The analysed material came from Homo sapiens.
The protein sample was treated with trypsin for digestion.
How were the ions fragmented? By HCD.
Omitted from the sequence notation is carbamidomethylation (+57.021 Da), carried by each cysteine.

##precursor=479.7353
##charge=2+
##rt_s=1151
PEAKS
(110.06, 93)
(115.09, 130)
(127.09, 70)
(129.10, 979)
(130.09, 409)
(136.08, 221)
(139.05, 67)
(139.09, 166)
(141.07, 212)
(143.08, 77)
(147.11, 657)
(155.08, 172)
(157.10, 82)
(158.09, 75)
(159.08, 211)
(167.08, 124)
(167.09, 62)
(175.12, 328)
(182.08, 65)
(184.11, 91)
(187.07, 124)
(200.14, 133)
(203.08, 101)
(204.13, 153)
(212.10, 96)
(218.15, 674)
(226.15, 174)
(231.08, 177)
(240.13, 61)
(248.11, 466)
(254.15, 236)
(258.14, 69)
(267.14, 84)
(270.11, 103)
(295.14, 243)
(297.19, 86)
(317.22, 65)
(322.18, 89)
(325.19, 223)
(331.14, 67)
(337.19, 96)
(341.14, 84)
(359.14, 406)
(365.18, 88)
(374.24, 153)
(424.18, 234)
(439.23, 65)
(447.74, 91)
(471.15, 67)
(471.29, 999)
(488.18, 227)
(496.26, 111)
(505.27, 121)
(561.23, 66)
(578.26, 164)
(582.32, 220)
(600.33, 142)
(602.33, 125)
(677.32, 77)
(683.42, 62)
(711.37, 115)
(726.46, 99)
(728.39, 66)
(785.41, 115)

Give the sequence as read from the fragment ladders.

The precursor at m/z 479.7353 with charge 2+ has a neutral mass of 957.456 Da.

y ions read from the C-terminal end; the starting point is water plus a proton (19.018):
y1 147.11: +128.09 = K
y2 218.15: +71.04 = A
y3 317.22: +99.07 = V
y4 374.24: +57.02 = G
y5 471.29: +97.05 = P
y6 600.33: +129.04 = E
y7 728.39: +128.06 = Q
y8 785.41: +57.02 = G
Final y -> MH+: 173.05 = M with the terminal +42.01

Starting from a proton (1.007), the b series reads from the N-terminus:
b2 231.08: +230.07 = perhaps D + D, or E + T (order unknown)
b3 359.14: +128.06 = Q
b4 488.18: +129.04 = E

We match the spectrum to (+42.01)-MGQEPGVAK, calculated mass 957.459 Da.

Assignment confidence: 0.99
Labelled peaks:
y5 471.29
y1-H2O 129.10
y2 218.15
y1 147.11
y1-NH3 130.09
b3 359.14
internal PGV 254.15
b4 488.18
internal PGVA 325.19
y6-H2O 582.32
b2 231.08
y4 374.24
y6 600.33
y2-H2O 200.14
y8 785.41
y7-NH3 711.37
a2 203.08
b4-NH3 471.15
a3 331.14
y7 728.39
y3 317.22